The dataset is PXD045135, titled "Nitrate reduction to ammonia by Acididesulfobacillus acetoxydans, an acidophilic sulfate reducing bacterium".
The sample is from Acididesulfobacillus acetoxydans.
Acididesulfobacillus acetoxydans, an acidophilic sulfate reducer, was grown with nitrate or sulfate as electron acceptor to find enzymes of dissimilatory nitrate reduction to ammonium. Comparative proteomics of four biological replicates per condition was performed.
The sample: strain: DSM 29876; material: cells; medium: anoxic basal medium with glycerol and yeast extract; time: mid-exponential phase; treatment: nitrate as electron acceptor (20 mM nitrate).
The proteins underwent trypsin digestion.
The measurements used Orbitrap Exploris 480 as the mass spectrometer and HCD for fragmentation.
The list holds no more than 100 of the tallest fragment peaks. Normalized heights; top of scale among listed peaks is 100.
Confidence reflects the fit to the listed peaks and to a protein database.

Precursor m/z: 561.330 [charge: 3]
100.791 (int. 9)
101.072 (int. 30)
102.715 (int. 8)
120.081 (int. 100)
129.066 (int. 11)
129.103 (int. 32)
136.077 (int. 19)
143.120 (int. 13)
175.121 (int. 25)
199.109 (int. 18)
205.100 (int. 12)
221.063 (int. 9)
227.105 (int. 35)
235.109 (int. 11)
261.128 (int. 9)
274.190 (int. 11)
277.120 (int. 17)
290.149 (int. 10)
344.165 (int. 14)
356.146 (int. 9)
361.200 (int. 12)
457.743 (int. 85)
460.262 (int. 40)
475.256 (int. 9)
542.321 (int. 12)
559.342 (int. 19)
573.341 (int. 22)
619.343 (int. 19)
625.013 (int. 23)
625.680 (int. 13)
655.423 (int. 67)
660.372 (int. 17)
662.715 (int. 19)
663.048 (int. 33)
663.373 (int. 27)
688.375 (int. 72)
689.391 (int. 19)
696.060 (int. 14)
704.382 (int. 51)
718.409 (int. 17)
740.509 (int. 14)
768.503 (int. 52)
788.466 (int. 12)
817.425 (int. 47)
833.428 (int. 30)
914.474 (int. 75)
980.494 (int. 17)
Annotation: [(175.12, "y1+ +R"), (361.20, "y2+ +W"), (460.26, "y3+ +V"), (559.34, "y4+ +V"), (688.38, "y5+ +E"), (817.43, "y6+ +E"), (914.47, "y7+ +P"), (457.74, "y7++"), (655.42, "b7+"), (768.50, "b8+ +L"), (344.17, "y2-NH3+"), (542.32, "y4-NH3+"), (740.51, "a8+"), (199.11, "PE-CO internal"), (227.11, "PE internal"), (356.15, "PEE internal")]
Match: KVGLSLGLPEEVVWR 0.99
Monoisotopic mass: 1680.9563 Da
Matched intensity: 48%
Bonds covered: 8 of 14
Order taken from the database: K1-G7